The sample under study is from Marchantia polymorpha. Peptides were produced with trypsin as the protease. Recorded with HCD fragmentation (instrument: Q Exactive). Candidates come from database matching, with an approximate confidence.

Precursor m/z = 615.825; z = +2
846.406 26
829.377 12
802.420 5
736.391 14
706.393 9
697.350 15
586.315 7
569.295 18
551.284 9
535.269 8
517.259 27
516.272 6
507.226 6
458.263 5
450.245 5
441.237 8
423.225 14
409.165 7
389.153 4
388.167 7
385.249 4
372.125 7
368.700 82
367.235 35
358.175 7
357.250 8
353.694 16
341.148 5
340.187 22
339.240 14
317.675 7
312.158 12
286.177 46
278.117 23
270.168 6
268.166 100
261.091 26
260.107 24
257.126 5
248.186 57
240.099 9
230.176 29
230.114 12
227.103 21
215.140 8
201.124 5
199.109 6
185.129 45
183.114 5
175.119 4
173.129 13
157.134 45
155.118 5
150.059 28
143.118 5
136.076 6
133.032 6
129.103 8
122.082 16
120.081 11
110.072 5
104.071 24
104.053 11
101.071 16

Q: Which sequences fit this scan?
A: ALTVPELTQQM
Confidence in the match: very strong
Competing matches: -

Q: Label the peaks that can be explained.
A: 101.071: Imm-Q, 104.053: Imm-M, 150.059: y1+, 157.134: a2+, 185.129: b2+, 260.107: y2-H2O+, 261.091: y2-NH3+, 268.166: b3-H2O+, 278.117: y2+, 286.177: b3+, 340.187: int. PEL, 357.250: a4+, 358.175: int. TQQ, 367.235: b4-H2O+, 385.249: b4+, 388.167: y3-H2O+, 389.153: y3-NH3+, 441.237: int. PELT, 507.226: y4+, 569.295: int. PELTQ, 697.350: int. PELTQQ, 829.377: y7-NH3+, 846.406: y7+

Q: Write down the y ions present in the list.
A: y1, y2, y4 and y7.

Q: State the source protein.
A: Tubulin beta chain (AXG93_4022s1140, A0A176W0X4), residues 550 to 560 (not unique: other genes encoding it, 5).

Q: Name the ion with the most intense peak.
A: The identity of the m/z 268.166 peak is b3-H2O+: the first 3 residues (ALT), charge 1+ after loss of water.